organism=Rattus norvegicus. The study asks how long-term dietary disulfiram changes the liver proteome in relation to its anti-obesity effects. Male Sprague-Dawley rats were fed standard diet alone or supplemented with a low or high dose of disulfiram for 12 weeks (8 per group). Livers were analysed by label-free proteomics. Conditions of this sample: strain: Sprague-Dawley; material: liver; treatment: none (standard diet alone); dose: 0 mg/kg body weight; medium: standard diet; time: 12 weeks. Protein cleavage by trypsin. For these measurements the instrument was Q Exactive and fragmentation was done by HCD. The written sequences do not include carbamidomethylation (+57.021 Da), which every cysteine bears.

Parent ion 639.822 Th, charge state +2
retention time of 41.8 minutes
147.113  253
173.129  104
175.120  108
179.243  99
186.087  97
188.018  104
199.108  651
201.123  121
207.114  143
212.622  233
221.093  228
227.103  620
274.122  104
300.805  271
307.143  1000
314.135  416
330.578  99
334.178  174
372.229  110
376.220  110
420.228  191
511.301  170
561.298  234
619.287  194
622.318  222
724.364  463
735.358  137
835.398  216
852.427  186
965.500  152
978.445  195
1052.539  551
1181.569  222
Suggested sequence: PESLQYGQTQK
Est. probability: 0.99
Molecular formula: C55H87N15O20 | Monoisotopic mass: 1277.6252 Da | From protein: 2-oxoisovalerate dehydrogenase subunit beta, mitochondrial (Bckdhb, P35738) | Residues: 58-68 | Protein's organism: Rattus norvegicus | Precursor neutral mass: 1277.629 Da
Ions assigned: 199.11: a2 | 227.10: b2 | 1052.54: y9 | 724.36: y6 | 314.14: b3 | 147.11: y1 | 561.30: y5 | 221.09: int(YG) | 1181.57: y10 | 835.40: y7-NH3 | 852.43: y7 | 965.50: y8 | 201.12: int(SL) | 376.22: y3 | 173.13: int(SL-CO) | 186.09: int(GQ)